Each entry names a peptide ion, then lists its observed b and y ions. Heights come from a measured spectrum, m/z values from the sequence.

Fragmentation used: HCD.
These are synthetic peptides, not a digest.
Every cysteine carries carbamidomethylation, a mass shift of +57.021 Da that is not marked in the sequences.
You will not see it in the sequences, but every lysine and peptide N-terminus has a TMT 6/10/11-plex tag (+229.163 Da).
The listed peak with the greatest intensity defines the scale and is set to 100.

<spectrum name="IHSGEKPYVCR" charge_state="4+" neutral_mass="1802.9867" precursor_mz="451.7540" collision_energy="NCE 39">
<mass_to_charge>175.119 240.660 284.176 312.687 335.150 343.254 347.671 370.894 377.208 403.245 434.218 480.313 526.300 555.837 567.345 590.821 597.281 619.332 624.367 662.848 694.334 753.409</mass_to_charge>
<RelativeIntensity>24 43 17 20 11 100 9 18 14 3 22 30 26 14 3 9 37 26 6 28 69 8</RelativeIntensity>
<ann>"y1" "b2^2+" "b3^2+" "b4^2+" "y2" "b1" "y5^2+" "b6^3+" "b5^2+" "b7^3+" "y3" "b2" "y6^2+" "b6^2+" "b3" "y7^2+" "y4" "y8^2+" "b4" "y9^2+" "y5" "b5"</ann>
</spectrum>

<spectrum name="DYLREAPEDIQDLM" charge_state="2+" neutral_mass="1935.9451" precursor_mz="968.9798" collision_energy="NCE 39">
<mass_to_charge>150.058 263.142 345.197 508.260 537.793 602.314 621.345 659.827 716.370 777.446 780.399 837.912 906.488 977.525 1160.514 1203.621 1318.648 1674.817</mass_to_charge>
<RelativeIntensity>6 3 25 10 3 12 7 100 6 2 9 31 3 3 2 3 18 2</RelativeIntensity>
<ann>"y1" "y2" "b1" "b2" "b7^2+" "b8^2+" "b3" "b9^2+" "b10^2+" "b4" "b11^2+" "b12^2+" "b5" "b6" "y10" "b8" "b9" "b12"</ann>
</spectrum>

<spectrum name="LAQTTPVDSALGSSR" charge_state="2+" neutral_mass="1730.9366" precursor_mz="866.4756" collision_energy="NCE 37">
<mass_to_charge>175.119 262.151 343.254 349.183 406.204 414.291 519.289 542.350 590.326 643.398 677.358 744.445 792.385 940.567 988.506 1055.593 1089.553 1142.625 1190.601 1213.663 1318.660 1389.697 1557.832</mass_to_charge>
<RelativeIntensity>24 5 67 3 9 50 6 37 6 23 100 35 7 3 25 13 8 2 10 3 2 8 6</RelativeIntensity>
<ann>"y1" "y2" "b1" "y3" "y4" "b2" "y5" "b3" "y6" "b4" "y7" "b5" "y8" "b7" "y10" "b8" "y11" "b9" "y12" "b10" "y13" "y14" "b14"</ann>
</spectrum>

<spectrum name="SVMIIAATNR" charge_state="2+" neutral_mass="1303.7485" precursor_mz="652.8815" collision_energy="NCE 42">
<mass_to_charge>175.119 289.162 317.202 390.210 416.271 461.247 532.284 547.311 645.368 660.395 758.452 773.479 844.516 889.492 915.553 988.561</mass_to_charge>
<RelativeIntensity>64 7 62 8 48 11 17 100 19 98 11 36 21 18 10 10</RelativeIntensity>
<ann>"y1" "y2" "b1" "y3" "b2" "y4" "y5" "b3" "y6" "b4" "y7" "b5" "b6" "y8" "b7" "y9"</ann>
</spectrum>

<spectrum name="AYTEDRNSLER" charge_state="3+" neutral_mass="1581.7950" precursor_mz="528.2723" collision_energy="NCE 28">
<mass_to_charge>175.119 301.207 304.162 387.714 417.246 445.228 464.271 483.248 504.278 540.270 565.318 583.786 618.321 640.328 641.805 694.361 704.849 809.388</mass_to_charge>
<RelativeIntensity>26 2 1 37 2 100 3 6 4 4 4 3 6 10 2 31 45 11</RelativeIntensity>
<ann>"y1" "b1" "y2" "y6^2+" "y3" "y7^2+" "b2" "b6^2+" "y4" "b7^2+" "b3" "b8^2+" "y5" "b9^2+" "y10^2+" "b4" "b10^2+" "b5"</ann>
</spectrum>

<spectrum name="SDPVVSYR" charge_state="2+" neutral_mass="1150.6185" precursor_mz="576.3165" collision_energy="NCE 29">
<mass_to_charge>175.119 317.202 338.182 425.214 432.229 628.350 720.404 727.419 814.451 835.431 977.514</mass_to_charge>
<RelativeIntensity>13 3 2 2 92 9 100 11 8 3 5</RelativeIntensity>
<ann>"y1" "b1" "y2" "y3" "b2" "b4" "y6" "b5" "b6" "y7" "b7"</ann>
</spectrum>

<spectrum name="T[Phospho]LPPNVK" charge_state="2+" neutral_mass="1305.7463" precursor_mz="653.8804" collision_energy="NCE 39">
<mass_to_charge>343.724 376.276 392.250 411.184 475.344 524.268 589.387 686.440 783.493 896.577</mass_to_charge>
<RelativeIntensity>9 39 40 29 13 4 14 40 100 9</RelativeIntensity>
<ann>"y4^2+" "y1" "y5^2+" "b1" "y2" "b2" "y3" "y4" "y5" "y6"</ann>
</spectrum>

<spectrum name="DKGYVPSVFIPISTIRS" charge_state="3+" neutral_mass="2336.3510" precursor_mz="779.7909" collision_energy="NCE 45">
<mass_to_charge>262.151 345.197 351.731 375.235 380.242 387.229 461.774 476.283 511.308 559.834 563.315 603.350 652.884 676.399 702.455 726.419 759.477 773.452 886.536 922.540 1021.608 1033.604 1132.672 1205.693 1219.704 1304.761 1316.757</mass_to_charge>
<RelativeIntensity>7 18 3 6 29 2 100 11 77 13 19 57 14 10 5 6 13 61 8 25 17 12 4 3 3 2 13</RelativeIntensity>
<ann>"y2" "b1" "b2^2+" "y3" "b3^2+" "y7^2+" "b4^2+" "y4" "b5^2+" "b6^2+" "y5" "b7^2+" "b8^2+" "y6" "b2" "b9^2+" "b3" "y7" "y8" "b4" "b5" "y9" "y10" "b7" "y11" "b8" "y12"</ann>
</spectrum>